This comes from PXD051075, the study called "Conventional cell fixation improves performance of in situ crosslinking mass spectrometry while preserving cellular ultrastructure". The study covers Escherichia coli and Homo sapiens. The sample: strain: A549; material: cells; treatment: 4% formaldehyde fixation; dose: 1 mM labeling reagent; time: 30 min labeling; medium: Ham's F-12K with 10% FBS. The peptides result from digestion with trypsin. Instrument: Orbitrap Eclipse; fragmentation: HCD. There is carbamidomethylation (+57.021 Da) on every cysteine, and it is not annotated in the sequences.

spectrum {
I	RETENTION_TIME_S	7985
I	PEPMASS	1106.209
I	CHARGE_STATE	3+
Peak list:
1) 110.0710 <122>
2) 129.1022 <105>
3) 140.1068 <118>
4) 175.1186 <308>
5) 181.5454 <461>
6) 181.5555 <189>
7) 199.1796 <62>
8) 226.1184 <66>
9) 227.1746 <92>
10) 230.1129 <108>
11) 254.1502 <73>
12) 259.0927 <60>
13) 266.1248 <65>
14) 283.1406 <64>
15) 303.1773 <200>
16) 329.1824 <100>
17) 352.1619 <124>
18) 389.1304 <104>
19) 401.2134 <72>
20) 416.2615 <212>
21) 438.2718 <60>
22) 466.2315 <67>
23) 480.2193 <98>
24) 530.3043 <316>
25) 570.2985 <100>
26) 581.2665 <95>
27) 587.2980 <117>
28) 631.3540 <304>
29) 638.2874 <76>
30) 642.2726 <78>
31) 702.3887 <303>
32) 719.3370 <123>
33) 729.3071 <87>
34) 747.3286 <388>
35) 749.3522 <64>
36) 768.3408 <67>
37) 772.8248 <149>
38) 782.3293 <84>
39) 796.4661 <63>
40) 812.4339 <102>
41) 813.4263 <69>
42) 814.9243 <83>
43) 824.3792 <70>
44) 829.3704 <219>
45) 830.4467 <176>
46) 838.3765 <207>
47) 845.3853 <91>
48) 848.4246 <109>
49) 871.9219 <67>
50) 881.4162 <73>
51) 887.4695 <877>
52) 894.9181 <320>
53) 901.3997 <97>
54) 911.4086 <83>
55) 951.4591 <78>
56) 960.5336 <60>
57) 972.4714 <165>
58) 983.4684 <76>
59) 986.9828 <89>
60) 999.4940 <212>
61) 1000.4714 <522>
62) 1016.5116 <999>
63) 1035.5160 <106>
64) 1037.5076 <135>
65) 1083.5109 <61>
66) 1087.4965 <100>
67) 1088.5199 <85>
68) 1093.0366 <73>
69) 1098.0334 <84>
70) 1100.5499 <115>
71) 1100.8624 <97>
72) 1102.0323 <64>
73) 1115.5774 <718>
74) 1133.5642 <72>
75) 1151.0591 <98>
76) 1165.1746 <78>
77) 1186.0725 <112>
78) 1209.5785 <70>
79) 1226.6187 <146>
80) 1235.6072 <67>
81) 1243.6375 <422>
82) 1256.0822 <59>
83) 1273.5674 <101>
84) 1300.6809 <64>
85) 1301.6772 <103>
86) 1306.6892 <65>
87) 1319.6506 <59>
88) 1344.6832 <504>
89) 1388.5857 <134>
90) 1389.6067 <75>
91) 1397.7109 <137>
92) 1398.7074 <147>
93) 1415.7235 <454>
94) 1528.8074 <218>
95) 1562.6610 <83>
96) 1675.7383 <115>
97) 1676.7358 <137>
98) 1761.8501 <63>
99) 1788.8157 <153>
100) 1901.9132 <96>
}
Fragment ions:
y9 1016.5116
y8 887.4695
y10 1115.5774
b9 1000.4714
y12 1344.6832
y13 1415.7235
y11 1243.6375
b6 747.3286
b17 2+ 894.9181
y4 530.3043
y1 175.1186
y5 631.3540
y6 702.3887
b16-H2O 2+ 829.3704
y14 1528.8074
y3 416.2615
y9-NH3 999.4940
b16 2+ 838.3765
y2 303.1773
y7 830.4467
a9 972.4714
b17 1788.8157
b15-H2O 2+ 772.8248
y13-NH3 1398.7074
y11-NH3 1226.6187
b16 isotope 1676.7358
y13-H2O 1397.7109
b20 2+ 1037.5076
b13 1388.5857
a6 719.3370
b5 587.2980
b16 1675.7383
prec-NH3 3+ 1100.5499
int. TQ 230.1129
int. MCP 389.1304
y7-H2O 812.4339
b12 1273.5674
int. TQV 329.1824
b10 1087.4965
b22 2+ 1151.0591
b8 901.3997
b18 1901.9132
int. LL 227.1746
b19 2+ 986.9828
b15 1562.6610
b18 2+ 951.4591
int. PGV 254.1502
y7-NH3 813.4263
int. LL-CO 199.1796
Rank 1: VREAMCPGVSGEDSSLLLATQVEGQATNLQR
P(correct): 99%
Intensity explained: 71%
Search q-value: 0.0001
Source protein: Junction plakoglobin (JUP, P14923)
Position in protein: 85-115
Protein's organism: Homo sapiens
Precursor neutral mass: 3315.605 Da
Order not fixed by the main ion series: V1-M5, P7-G8, G11-E12